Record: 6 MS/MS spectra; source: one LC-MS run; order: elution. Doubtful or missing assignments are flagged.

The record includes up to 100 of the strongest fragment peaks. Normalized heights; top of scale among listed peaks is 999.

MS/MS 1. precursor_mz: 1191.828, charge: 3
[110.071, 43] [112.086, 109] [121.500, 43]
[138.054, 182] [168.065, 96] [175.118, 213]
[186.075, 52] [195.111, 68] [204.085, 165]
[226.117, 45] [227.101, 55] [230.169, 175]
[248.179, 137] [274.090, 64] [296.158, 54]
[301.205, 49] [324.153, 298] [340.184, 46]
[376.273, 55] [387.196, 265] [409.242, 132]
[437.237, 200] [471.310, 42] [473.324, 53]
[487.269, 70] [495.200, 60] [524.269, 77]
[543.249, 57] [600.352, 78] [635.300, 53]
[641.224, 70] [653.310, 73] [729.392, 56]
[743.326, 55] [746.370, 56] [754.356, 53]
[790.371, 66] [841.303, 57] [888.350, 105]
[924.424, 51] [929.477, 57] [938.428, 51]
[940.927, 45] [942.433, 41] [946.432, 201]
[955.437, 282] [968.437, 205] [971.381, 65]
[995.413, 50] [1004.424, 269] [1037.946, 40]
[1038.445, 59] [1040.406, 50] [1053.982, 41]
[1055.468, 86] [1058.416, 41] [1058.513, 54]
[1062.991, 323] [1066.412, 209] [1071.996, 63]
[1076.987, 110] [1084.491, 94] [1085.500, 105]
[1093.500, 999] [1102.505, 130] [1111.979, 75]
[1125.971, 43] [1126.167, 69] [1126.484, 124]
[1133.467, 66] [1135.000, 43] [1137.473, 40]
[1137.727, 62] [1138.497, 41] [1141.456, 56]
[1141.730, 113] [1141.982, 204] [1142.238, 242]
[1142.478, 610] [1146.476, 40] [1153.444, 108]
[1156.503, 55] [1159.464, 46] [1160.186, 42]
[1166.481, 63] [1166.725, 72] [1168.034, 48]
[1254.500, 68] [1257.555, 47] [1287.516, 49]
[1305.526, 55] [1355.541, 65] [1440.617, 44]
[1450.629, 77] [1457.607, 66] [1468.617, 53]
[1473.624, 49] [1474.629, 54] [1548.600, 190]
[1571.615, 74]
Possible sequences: {"[TMT6plex]-STS[Phospho]TSDTSTQC[Carbamidomethyl]TPPEISETTSPQAESS[Phospho]PDR": 0.20, "[TMT6plex]-S[Phospho]TSTSDTSTQC[Carbamidomethyl]TPPEISETTSPQAESS[Phospho]PDR": 0.15, "[TMT6plex]-STSTS[Phospho]DTSTQC[Carbamidomethyl]TPPEISETTSPQAESS[Phospho]PDR": 0.15, "[TMT6plex]-ST[Phospho]STSDTSTQC[Carbamidomethyl]TPPEISETTSPQAESS[Phospho]PDR": 0.10}
These differ only in where the modification sits.
Neutral mass: 3572.462 Da
Annotation (top candidate):
175.118	y1
387.196	y3
641.224	y5
841.303	y7
1066.412	y9
1153.444	y10
1254.500	y11
1355.541	y12
1571.615	y14
1004.424	y18^2
888.350	b6
1305.526	b10
543.249	y5-H3PO4
743.326	y7-H3PO4
968.437	y9-H3PO4
1055.468	y10-H3PO4
1257.555	y12-H3PO4
1473.624	y14-H3PO4
955.437	y18-H3PO4^2
995.413	y18-H2O^2
487.269	b3-H3PO4
790.371	b6-H3PO4
971.381	b7-H2O
1058.416	b8-H2O
1159.464	b9-H2O
1287.516	b10-H2O
1548.600	b12-H2O
296.158	int TPP
324.153	int PPE
340.184	int PEI
437.237	int PPEI
524.269	int PPEIS
653.310	int PPEISE
112.086	R-NH3 immonium
230.169	tag ion
1474.629	y14-H3PO4 13C

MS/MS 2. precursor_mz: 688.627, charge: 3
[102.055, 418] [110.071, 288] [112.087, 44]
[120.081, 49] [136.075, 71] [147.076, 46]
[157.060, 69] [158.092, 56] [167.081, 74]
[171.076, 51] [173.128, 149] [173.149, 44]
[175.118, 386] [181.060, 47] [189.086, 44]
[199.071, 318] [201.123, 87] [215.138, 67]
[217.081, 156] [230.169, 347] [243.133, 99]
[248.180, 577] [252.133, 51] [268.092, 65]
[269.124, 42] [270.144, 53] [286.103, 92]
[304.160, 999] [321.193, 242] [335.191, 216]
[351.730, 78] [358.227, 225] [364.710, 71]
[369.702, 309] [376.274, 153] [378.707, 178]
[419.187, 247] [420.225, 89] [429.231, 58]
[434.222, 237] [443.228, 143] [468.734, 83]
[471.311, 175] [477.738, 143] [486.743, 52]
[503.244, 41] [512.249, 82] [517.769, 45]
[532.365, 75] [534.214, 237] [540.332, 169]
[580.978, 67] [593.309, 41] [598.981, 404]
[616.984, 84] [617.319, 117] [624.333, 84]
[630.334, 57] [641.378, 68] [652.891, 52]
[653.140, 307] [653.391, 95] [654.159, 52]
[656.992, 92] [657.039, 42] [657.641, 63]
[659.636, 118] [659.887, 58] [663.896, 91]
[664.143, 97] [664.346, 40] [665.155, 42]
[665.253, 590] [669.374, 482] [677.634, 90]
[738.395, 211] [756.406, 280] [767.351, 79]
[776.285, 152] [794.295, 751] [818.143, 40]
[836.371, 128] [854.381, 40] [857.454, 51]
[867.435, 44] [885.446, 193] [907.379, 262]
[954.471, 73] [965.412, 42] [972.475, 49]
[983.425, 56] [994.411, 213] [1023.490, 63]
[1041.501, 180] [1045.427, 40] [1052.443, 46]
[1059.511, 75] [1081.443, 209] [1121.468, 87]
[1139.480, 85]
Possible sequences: {"[TMT6plex]-QLS[Phospho]ESESSLEMDDER": 0.99}
PTMs: a TMT 6/10/11-plex tag on the N-terminus and phosphorylation on S3
Chemical formula: C76[13C]4H132N20[15N]O38PS
Calculated mass: 2062.8605 Da
Neutral mass: 2062.859 Da
Annotation:
175.118	y1
304.160	y2
419.187	y3
534.214	y4
665.253	y5
794.295	y6
907.379	y7
994.411	y8
1081.443	y9
358.227	b1
471.311	b2
767.351	b4
854.381	b5
983.425	b6
158.092	y1-NH3
776.285	y6-H2O
540.332	b3-H3PO4
669.374	b4-H3PO4
756.406	b5-H3PO4
836.371	b5-H2O
885.446	b6-H3PO4
965.412	b6-H2O
972.475	b7-H3PO4
1052.443	b7-H2O
1059.511	b8-H3PO4
1139.480	b8-H2O
173.128	int SL-CO
189.086	int ES-CO
199.071	int ES-H2O
201.123	int SL
215.138	int LE-CO
217.081	int ES
243.133	int LE
102.055	E immonium
112.087	R-NH3 immonium
230.169	tag ion

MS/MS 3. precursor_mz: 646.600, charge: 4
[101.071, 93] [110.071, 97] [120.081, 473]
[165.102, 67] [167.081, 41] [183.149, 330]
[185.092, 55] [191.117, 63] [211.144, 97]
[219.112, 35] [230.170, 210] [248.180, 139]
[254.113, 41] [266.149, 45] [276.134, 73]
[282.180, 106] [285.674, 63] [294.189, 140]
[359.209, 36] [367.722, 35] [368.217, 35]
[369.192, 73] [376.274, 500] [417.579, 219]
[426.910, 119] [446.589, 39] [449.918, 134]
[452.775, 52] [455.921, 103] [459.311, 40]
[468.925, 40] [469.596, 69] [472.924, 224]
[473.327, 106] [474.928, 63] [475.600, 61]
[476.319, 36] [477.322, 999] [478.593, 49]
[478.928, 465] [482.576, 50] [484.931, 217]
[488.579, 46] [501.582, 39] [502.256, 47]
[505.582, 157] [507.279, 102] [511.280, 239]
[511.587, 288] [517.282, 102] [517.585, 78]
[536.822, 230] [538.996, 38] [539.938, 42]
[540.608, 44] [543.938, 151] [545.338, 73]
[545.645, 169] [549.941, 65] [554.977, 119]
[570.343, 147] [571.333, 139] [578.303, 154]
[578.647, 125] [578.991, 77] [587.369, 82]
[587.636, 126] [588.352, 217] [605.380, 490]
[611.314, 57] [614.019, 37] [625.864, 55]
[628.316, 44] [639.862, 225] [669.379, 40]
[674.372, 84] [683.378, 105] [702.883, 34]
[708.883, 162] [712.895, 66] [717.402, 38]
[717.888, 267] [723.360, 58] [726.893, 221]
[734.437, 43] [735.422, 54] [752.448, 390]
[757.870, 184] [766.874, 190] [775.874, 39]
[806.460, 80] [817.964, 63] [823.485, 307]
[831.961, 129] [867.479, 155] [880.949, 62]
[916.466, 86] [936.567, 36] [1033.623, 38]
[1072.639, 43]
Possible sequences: {"[TMT6plex]-LEK[TMT6plex]QDS[Phospho]HSSPIAFQTK[TMT6plex]": 0.98}
PTMs: a TMT 6/10/11-plex tag on the N-terminus, a TMT 6/10/11-plex tag on K3, phosphorylation on S6 and a TMT 6/10/11-plex tag on K16
Chemical formula: C103[13C]12H187N25[15N]3O36P
Calculated mass: 2582.3714 Da
Organism: Danio rerio
Neutral mass: 2582.371 Da
Annotation:
376.274	y1
477.322	y2
605.380	y3
752.448	y4
823.485	y5
936.567	y6
1033.623	y7
1072.639	b5
536.822	b5^2
488.579	b8^3
775.874	b9^2
517.585	b9^3
549.941	b10^3
880.949	b11^2
587.636	b11^3
916.466	b12^2
611.314	b12^3
459.311	y2-H2O
587.369	y3-H2O
588.352	y3-NH3
294.189	y3-H2O^2
734.437	y4-H2O
735.422	y4-NH3
367.722	y4-H2O^2
368.217	y4-NH3^2
806.460	y5-NH3
571.333	b6-H3PO4^2
639.862	b7-H3PO4^2
683.378	b8-H3PO4^2
723.360	b8-H2O^2
726.893	b9-H3PO4^2
766.874	b9-H2O^2
831.961	b11-H3PO4^2
867.479	b12-H3PO4^2
167.081	int SP-H2O
183.149	int PI-CO
185.092	int SP
191.117	int AF-CO
211.144	int PI
219.112	int AF
276.134	int FQ
282.180	int PIA
101.071	Q immonium
110.071	H immonium
120.081	F immonium
230.170	tag ion

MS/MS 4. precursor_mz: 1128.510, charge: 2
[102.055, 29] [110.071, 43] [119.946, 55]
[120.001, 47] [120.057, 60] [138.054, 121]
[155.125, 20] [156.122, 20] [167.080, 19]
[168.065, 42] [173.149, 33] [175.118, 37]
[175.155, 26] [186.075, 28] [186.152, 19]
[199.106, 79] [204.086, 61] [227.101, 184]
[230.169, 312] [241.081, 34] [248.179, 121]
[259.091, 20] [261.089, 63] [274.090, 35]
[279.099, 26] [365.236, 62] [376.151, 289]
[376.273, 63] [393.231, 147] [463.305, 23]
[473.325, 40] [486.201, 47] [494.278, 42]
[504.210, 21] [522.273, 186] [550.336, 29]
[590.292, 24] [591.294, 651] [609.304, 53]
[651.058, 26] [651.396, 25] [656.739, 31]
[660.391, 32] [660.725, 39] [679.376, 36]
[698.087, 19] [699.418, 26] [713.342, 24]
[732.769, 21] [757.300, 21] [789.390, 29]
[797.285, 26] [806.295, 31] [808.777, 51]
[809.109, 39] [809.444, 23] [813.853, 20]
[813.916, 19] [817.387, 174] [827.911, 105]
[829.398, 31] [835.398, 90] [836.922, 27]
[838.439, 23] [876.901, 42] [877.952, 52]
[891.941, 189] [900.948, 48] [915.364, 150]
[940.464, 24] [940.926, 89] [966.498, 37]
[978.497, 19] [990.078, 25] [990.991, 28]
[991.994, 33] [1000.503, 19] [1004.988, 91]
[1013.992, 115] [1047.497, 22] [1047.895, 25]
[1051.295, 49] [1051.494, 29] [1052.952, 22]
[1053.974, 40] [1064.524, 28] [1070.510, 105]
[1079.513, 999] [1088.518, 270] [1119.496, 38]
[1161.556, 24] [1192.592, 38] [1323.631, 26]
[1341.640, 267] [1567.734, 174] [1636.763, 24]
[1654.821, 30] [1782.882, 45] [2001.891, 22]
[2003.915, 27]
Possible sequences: {"[TMT6plex]-YES[Phospho]PEPRPSLSAEQPEM": 0.98}
PTMs: a TMT 6/10/11-plex tag on the N-terminus and phosphorylation on S3
Chemical formula: C91[13C]4H148N22[15N]O36PS
Calculated mass: 2255.0020 Da
Organism: Danio rerio
Neutral mass: 2255.005 Da
Annotation:
279.099	y2
376.151	y3
504.210	y4
1341.640	y12
1567.734	y14
393.231	b1
522.273	b2
915.364	b5
876.901	b13^2
940.926	b14^2
1053.974	b16^2
261.089	y2-H2O
486.201	y4-H2O
1323.631	y12-H2O
1636.763	y15-H3PO4
591.294	b3-H3PO4
817.387	b5-H3PO4
1654.821	b13-H3PO4
827.911	b13-H3PO4^2
1782.882	b14-H3PO4
891.941	b14-H3PO4^2
940.464	b15-H3PO4^2
1004.988	b16-H3PO4^2
365.236	a1
494.278	a2
1079.513	precursor-H3PO4^2
1119.496	precursor-H2O^2
199.106	int PE-CO
227.101	int PE
102.055	E immonium
230.169	tag ion

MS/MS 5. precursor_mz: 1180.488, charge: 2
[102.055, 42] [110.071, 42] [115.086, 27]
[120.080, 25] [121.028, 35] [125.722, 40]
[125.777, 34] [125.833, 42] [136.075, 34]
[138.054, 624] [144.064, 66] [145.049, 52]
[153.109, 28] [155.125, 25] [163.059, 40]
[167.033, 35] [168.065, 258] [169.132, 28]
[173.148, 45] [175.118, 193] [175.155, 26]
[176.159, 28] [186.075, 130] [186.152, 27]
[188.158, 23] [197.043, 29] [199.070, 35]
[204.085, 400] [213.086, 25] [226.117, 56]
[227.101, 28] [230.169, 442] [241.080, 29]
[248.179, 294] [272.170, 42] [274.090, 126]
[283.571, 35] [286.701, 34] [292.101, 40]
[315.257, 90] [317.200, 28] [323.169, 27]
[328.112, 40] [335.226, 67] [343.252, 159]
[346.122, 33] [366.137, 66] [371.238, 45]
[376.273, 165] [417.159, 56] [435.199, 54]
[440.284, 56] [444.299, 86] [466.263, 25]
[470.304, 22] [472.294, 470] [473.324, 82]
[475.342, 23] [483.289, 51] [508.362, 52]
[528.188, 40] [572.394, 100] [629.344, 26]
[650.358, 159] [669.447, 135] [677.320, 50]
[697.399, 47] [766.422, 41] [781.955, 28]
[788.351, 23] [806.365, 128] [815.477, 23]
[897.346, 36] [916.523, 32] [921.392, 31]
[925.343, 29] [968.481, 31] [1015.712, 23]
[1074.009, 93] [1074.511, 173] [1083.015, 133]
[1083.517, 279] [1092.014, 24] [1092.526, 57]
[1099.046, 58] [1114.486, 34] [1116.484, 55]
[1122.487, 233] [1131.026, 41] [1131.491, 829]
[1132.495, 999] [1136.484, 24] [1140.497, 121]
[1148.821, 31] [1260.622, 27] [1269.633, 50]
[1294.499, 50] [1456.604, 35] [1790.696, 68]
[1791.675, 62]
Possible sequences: {"[TMT6plex]-LEPQS[Phospho]SDDEEDELEMER": 0.55, "[TMT6plex]-LEPQSS[Phospho]DDEEDELEMER": 0.40}
These differ only in where the modification sits.
Organism: Danio rerio
Neutral mass: 2358.961 Da
Annotation (top candidate):
175.118	y1
435.199	y3
677.320	y5
806.365	y6
921.392	y7
1294.499	y10
343.252	b1
472.294	b2
697.399	b4
788.351	y6-H2O
1790.696	y15-H3PO4
766.422	b5-H3PO4
968.481	b7-H3PO4
1083.517	b8-H3PO4
1456.604	b11-H3PO4
315.257	a1
444.299	a2
1131.491	precursor-H3PO4^2
102.055	E immonium
230.169	tag ion

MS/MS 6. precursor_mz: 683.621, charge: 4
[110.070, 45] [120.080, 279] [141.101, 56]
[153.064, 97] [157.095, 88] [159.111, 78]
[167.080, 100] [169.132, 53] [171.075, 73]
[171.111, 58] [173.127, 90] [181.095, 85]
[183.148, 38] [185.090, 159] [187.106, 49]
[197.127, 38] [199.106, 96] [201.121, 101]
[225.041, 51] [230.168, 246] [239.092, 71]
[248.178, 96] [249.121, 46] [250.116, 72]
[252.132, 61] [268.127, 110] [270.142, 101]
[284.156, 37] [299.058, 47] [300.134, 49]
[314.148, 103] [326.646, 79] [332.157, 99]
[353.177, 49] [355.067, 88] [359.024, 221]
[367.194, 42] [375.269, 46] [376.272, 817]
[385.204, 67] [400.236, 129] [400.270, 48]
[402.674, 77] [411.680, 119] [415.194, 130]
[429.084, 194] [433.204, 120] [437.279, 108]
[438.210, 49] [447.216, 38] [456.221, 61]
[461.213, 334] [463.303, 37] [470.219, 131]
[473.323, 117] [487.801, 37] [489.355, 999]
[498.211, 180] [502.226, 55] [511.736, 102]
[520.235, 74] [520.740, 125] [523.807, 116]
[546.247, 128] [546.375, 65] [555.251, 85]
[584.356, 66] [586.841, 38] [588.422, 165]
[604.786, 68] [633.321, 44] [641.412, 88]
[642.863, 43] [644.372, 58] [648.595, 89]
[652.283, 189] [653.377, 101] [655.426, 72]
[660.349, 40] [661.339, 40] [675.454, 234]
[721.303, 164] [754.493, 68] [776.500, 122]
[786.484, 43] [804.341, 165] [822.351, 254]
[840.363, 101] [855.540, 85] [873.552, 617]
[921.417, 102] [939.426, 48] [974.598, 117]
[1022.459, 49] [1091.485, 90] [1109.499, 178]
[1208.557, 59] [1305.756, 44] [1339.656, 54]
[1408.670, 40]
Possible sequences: {"[TMT6plex]-TS[Phospho]PGSTVTSVLSPSFTPTSVIK[TMT6plex]": 0.90, "[TMT6plex]-T[Phospho]SPGSTVTSVLSPSFTPTSVIK[TMT6plex]": 0.05}
These differ only in where the modification sits.
PTMs: a TMT 6/10/11-plex tag on the N-terminus, phosphorylation on S2 and a TMT 6/10/11-plex tag on K22
Chemical formula: C113[13C]8H202N25[15N]2O41P
Calculated mass: 2730.4498 Da
Organism: Danio rerio
Neutral mass: 2730.455 Da
Annotation (top candidate):
376.272	y1
489.355	y2
588.422	y3
675.454	y4
776.500	y5
873.552	y6
437.279	y6^2
974.598	y7
487.801	y7^2
1305.756	y10
653.377	y10^2
498.211	b2
652.283	b4
840.363	b6
939.426	b7
1339.656	b11
855.540	y6-H2O
644.372	y10-H2O^2
400.236	b2-H3PO4
721.303	b5-H2O
822.351	b6-H2O
921.417	b7-H2O
1022.459	b8-H2O
1109.499	b9-H2O
1208.557	b10-H2O
1408.670	b12-H2O
470.219	a2
157.095	int SP-CO
159.111	int SV-CO
167.080	int SP-H2O
171.111	int TP-CO
173.127	int TV-CO
181.095	int TP-H2O
185.090	int SP
187.106	int SV
199.106	int TP
201.121	int TV
249.121	int FT
314.148	int PSF-H2O
332.157	int PSF
385.204	int LSPS
433.204	int PSFT
447.216	int FTPT
120.080	F immonium
230.168	tag ion

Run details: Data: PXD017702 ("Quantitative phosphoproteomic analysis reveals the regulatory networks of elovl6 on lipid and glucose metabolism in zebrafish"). Organism: Danio rerio. Liver lysis in 8 M urea, trypsin digestion, TMT labelling and pooling, high-pH reverse-phase fractionation into 6 fractions, IMAC phosphopeptide enrichment; nanoLC (EASY-nLC 1000) Q Exactive Plus DDA, HCD. Conditions of this sample: material: liver; extract: IMAC phosphopeptide enrichment; tmt mix: wild type and elovl6 knockout livers. The proteins underwent trypsin digestion. Instrument used: Q Exactive Plus. Fragmentation used: HCD.